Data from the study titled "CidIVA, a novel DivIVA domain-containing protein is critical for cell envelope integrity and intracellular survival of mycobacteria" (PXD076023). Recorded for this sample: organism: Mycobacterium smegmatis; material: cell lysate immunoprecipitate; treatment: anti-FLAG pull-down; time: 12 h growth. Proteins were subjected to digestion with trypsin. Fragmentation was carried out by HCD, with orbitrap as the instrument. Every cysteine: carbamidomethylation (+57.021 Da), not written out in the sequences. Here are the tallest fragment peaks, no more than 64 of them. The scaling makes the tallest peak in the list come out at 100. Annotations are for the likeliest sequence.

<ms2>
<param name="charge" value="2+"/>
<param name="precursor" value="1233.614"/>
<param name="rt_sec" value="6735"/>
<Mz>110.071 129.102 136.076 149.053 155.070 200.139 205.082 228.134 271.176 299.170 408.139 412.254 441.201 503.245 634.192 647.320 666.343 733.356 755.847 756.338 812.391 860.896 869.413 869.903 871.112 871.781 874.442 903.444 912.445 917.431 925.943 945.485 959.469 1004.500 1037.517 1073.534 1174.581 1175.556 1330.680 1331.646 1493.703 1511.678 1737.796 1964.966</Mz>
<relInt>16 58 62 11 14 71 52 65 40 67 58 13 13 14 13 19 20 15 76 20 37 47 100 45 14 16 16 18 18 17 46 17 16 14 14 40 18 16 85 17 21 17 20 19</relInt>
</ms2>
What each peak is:
- imm H, 110.071
- imm Y, 136.076
- a2, 200.139
- y2, 205.082
- b2, 228.134
- LNA internal, 299.170
- YED internal, 408.139
- y6, 503.245
- b7, 647.320
- b17-NH3++, 860.896
- b17++, 869.413
- b9, 874.442
- b18-NH3++, 917.431
- b18++, 925.943
- b10, 945.485
- b11, 1073.534
- b12, 1174.581
- b14, 1330.680
- b17, 1737.796
Top candidate: NLPAGHGLNAQTGVYEDLLAAGVAD (confidence 90%)
Modifications: none | Formula: C107H168N30O37 | Theoretical neutral mass: 2465.2187 Da | Intensity explained: 59% | Precursor neutral mass: 2465.213 Da | Specificity: one end was not made by the enzyme | Stretches of unproven order: N1-L2, P3-G7, L8-N9, G13-V14, Y15-D17, A20-V23, A24-D25